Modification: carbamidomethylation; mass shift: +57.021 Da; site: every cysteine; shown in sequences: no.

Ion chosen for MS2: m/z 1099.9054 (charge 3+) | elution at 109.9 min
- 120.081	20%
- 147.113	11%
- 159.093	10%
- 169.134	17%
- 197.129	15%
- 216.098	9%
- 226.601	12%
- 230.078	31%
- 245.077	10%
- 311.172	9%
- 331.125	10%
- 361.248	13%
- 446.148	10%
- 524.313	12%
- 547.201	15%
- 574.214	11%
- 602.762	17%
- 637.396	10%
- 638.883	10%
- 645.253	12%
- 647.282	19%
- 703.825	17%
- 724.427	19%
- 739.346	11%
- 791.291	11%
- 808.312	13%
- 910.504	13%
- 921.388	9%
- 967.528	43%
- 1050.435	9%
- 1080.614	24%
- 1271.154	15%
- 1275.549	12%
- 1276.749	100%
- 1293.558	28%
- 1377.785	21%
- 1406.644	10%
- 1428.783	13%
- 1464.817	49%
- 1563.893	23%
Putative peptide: DNTDTGGFLETAAIAGSLVSTPVIGWSLYTLK, probability 99%
Modified residues: none
Theoretical neutral mass: 3296.6816 Da
Precursor mass error: +3.9 ppm
Matched intensity: 79%
Bond coverage: 21 of 31
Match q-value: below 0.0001
Measured neutral mass: 3296.694 Da
Residues whose order the peaks leave open: D1-N2, G6-F8, T11-A13, A15-L18, P22-V23, T30-L31
Fragment annotation:
- 120.081: imm(F)
- 147.113: y1
- 159.093: imm(W)
- 169.134: int. PV-CO
- 197.129: int. PV
- 216.098: int. NT
- 230.078: b2
- 331.125: b3
- 361.248: y3
- 446.148: b4
- 524.313: y4
- 547.201: b5
- 637.396: y5
- 724.427: y6
- 791.291: b8-NH3
- 808.312: b8
- 910.504: y7
- 921.388: b9
- 967.528: y8
- 1050.435: b10
- 1080.614: y9
- 1275.549: b13-H2O
- 1276.749: y11
- 1293.558: b13
- 1377.785: y12
- 1406.644: b14
- 1464.817: y13
- 1563.893: y14

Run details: Source species: Arabidopsis thaliana. Sample details: strain: Col-0; genotype: wild type; treatment: 15N metabolic labelling. The proteins had been digested by trypsin. Instrument: Orbitrap Exploris 240, HCD.